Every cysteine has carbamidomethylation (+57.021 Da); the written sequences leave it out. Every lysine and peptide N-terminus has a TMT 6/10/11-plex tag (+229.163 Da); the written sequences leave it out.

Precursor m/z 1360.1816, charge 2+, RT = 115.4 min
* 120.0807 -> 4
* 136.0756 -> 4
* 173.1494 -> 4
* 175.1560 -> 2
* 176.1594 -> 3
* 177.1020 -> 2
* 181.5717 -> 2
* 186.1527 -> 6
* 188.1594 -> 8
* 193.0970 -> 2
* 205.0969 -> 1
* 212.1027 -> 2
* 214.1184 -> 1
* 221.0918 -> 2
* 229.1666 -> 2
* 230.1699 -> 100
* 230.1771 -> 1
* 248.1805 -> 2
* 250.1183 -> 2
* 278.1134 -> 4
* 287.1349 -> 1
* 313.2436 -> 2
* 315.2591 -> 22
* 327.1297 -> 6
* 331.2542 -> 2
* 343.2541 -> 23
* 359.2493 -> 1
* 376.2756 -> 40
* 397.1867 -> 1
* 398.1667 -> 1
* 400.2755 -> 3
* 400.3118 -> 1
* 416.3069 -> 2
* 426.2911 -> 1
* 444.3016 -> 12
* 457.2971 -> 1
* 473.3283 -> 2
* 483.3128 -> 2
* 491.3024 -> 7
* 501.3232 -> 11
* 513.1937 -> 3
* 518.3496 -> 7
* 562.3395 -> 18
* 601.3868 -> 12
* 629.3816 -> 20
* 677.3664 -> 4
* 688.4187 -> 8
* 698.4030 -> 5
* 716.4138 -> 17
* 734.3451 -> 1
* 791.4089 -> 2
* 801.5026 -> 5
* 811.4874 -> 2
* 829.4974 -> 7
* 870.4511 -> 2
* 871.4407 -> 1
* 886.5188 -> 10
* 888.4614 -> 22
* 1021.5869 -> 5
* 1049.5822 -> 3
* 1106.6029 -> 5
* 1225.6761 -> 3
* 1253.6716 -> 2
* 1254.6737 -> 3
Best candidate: ITGQSLGYGFVNYSDPNDADK, probability 99%
Modified residues: only the fixed ones; Molecular formula: C115[13C]8H185N27[15N]2O40; Error: -2.1 ppm; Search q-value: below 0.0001; Protein match: ELAV-like protein 3 (Elavl3, Q60900); Residues: 75-95; Organism: Mus musculus; Neutral mass: 2718.349 Da; Order not shown by the fragments: V11-D15
Marked peaks:
* 120.0807 -> 4 <F immonium>
* 136.0756 -> 4 <Y immonium>
* 173.1494 -> 4 <?>
* 175.1560 -> 2 <?>
* 176.1594 -> 3 <?>
* 177.1020 -> 2 <int GF-CO>
* 181.5717 -> 2 <?>
* 186.1527 -> 6 <?>
* 188.1594 -> 8 <?>
* 193.0970 -> 2 <int GY-CO>
* 205.0969 -> 1 <int GF>
* 212.1027 -> 2 <int PN>
* 214.1184 -> 1 <int VN>
* 221.0918 -> 2 <int GY>
* 229.1666 -> 2 <?>
* 230.1699 -> 100 <tag ion>
* 230.1771 -> 1 <?>
* 248.1805 -> 2 <?>
* 250.1183 -> 2 <int NY-CO>
* 278.1134 -> 4 <int NY>
* 287.1349 -> 1 <int TGQ>
* 313.2436 -> 2 <?>
* 315.2591 -> 22 <a(1)>
* 327.1297 -> 6 <int DPN>
* 331.2542 -> 2 <?>
* 343.2541 -> 23 <b(1)>
* 359.2493 -> 1 <y(1)-NH3>
* 376.2756 -> 40 <y(1)>
* 397.1867 -> 1 <?>
* 398.1667 -> 1 <int PNDA>
* 400.2755 -> 3 <?>
* 400.3118 -> 1 <?>
* 416.3069 -> 2 <a(2)>
* 426.2911 -> 1 <b(2)-H2O>
* 444.3016 -> 12 <b(2)>
* 457.2971 -> 1 <?>
* 473.3283 -> 2 <a(3)>
* 483.3128 -> 2 <b(3)-H2O>
* 491.3024 -> 7 <y(2)>
* 501.3232 -> 11 <b(3)>
* 513.1937 -> 3 <int PNDAD>
* 518.3496 -> 7 <?>
* 562.3395 -> 18 <y(3)>
* 601.3868 -> 12 <a(4)>
* 629.3816 -> 20 <b(4)>
* 677.3664 -> 4 <y(4)>
* 688.4187 -> 8 <a(5)>
* 698.4030 -> 5 <b(5)-H2O>
* 716.4138 -> 17 <b(5)>
* 734.3451 -> 1 <?>
* 791.4089 -> 2 <y(5)>
* 801.5026 -> 5 <a(6)>
* 811.4874 -> 2 <b(6)-H2O>
* 829.4974 -> 7 <b(6)>
* 870.4511 -> 2 <y(6)-H2O>
* 871.4407 -> 1 <y(6)-NH3>
* 886.5188 -> 10 <b(7)>
* 888.4614 -> 22 <y(6)>
* 1021.5869 -> 5 <a(8)>
* 1049.5822 -> 3 <b(8)>
* 1106.6029 -> 5 <b(9)>
* 1225.6761 -> 3 <a(10)>
* 1253.6716 -> 2 <b(10)>
* 1254.6737 -> 3 <b(10) M+1>

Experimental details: Material from Mus musculus was analysed. Sample details: strain: C57BL/6J background; material: hippocampus; time: postnatal day 20; extract: total proteome (phospho-enrichment flow-through), high-pH reversed-phase fraction; tmt mix: 5 control and 5 Ndr1/2 double knockout hippocampi; fraction: high-pH fraction 4. Proteins were digested with trypsin. The instrument was Orbitrap Eclipse, and the fragmentation method was HCD.